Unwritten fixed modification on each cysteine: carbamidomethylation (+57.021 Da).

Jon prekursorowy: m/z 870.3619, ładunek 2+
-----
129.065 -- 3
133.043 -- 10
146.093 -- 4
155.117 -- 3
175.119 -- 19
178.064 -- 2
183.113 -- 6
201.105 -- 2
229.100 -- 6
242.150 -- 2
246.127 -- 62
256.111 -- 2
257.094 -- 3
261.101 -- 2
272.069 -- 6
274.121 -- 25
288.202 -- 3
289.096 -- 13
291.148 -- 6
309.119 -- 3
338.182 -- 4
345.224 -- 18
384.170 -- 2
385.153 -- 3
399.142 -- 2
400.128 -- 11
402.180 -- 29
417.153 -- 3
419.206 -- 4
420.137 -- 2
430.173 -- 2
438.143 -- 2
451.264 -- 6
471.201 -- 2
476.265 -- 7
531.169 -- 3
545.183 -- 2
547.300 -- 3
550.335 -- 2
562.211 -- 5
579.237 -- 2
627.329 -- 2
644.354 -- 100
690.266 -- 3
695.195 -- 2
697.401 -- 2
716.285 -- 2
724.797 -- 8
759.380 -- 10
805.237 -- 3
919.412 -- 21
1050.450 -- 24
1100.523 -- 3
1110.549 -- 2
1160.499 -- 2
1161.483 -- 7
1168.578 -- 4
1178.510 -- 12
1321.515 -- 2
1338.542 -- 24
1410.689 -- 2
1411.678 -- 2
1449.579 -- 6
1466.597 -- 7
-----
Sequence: CLQCQMCDPAMGLR [confident, 99%]
Elemental formula: C67H114N22O22S5; Theoretical neutral mass: 1738.7082 Da; Bonds covered: 12 of 13; From protein: Tumor necrosis factor receptor superfamily member 14 (TNFRSF14, Q92956); Protein positions: 93-106
Fragment matches: 133.043 = a1, 175.119 = y1, 242.150 = internal-LQ, 246.127 = a2, 256.111 = b2-H2O, 261.101 = internal-QC-CO, 274.121 = b2, 288.202 = y2, 289.096 = internal-QC, 345.224 = y3, 384.170 = b3-H2O, 385.153 = b3-NH3, 402.180 = b3, 417.153 = internal-QCQ, 420.137 = internal-CQM, 476.265 = y4, 545.183 = b4-NH3, 547.300 = y5, 562.211 = b4, 627.329 = y6-NH3, 644.354 = y6, 690.266 = b5, 724.797 = y12-H2O^2, 759.380 = y7, 919.412 = y8, 1050.450 = y9, 1160.499 = y10-H2O, 1161.483 = y10-NH3, 1178.510 = y10, 1321.515 = y11-NH3, 1338.542 = y11, 1449.579 = y12-NH3, 1466.597 = y12

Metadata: The sample was taken from Homo sapiens. Recorded for this sample: material: urine; clinical group: healthy; extract: protein fraction (ultrafiltration retentate, digested); fraction: fraction 3-5; method: LC-MS/MS, Q Exactive. The experiment used HCD for fragmentation.